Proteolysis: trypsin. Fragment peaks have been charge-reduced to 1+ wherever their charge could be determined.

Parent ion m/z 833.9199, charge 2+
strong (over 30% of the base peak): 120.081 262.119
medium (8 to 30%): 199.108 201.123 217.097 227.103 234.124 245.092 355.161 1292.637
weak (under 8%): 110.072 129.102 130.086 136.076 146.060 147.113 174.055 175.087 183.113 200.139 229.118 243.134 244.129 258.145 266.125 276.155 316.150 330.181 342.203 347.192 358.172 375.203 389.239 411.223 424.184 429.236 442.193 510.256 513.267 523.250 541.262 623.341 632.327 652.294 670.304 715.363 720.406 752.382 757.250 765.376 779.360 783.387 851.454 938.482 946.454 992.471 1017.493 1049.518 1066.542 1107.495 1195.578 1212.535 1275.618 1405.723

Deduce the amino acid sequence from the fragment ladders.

Neutral precursor mass: 1665.825 Da, from m/z 833.9199 at charge 2+.

y ladder as read from the C-terminus, with water plus a proton (19.018) as the base:
y1 147.113: +128.095 = K
y2 276.155: +129.042 = E
y3 347.192: +71.037 = A
y4 510.256: +163.064 = Y
y5 623.341: +113.085 = L/I
y6 752.382: +129.041 = E
y7 851.454: +99.072 = V
y8 938.482: +87.028 = S
y9 1066.542: +128.060 = Q
y10 1195.578: +129.036 = E
y11 1292.637: +97.059 = P
y12 1405.723: +113.086 = L/I
End of the y ladder to MH+: 261.11 = tentatively F + N, order unknown

We read the b series from the N-terminus, starting from a proton (1.007):
b2 262.119: +261.112 = tentatively F + N, order unknown
b3 375.203: +113.084 = L/I

These singly charged ions give only part of the sequence: {261.112}LPEQSVELYAEK. I and L are not distinguished.

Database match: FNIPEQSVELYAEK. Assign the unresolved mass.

FN weighs 261.111, for the gap of 261.112.
Whole peptide: calculated 1665.825 Da, measured 1665.825.

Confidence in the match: 0.99
Peak labels: 262.119 b2; 120.081 F immonium; 1292.637 y11; 355.161 int PEQ; 245.092 b2-NH3; 227.103 int PE; 199.108 int PE-CO; 201.123 int VE-CO; 234.124 a2; 752.382 y6; 938.482 y8; 510.256 y4; 147.113 y1; 347.192 y3; 623.341 y5; 670.304 int PEQSVE; 276.155 y2; 1066.542 y9; 1195.578 y10; 258.145 y2-H2O; 129.102 y1-H2O; 229.118 int VE; 130.086 y1-NH3; 1049.518 y9-NH3; 442.193 int PEQS; 136.076 Y immonium; 851.454 y7; 375.203 b3; 1275.618 y11-NH3; 541.262 int PEQSV; 342.203 int VEL; 429.236 int SVEL; 358.172 b3-NH3; 316.150 int SVE; 1405.723 y12; 243.134 int EL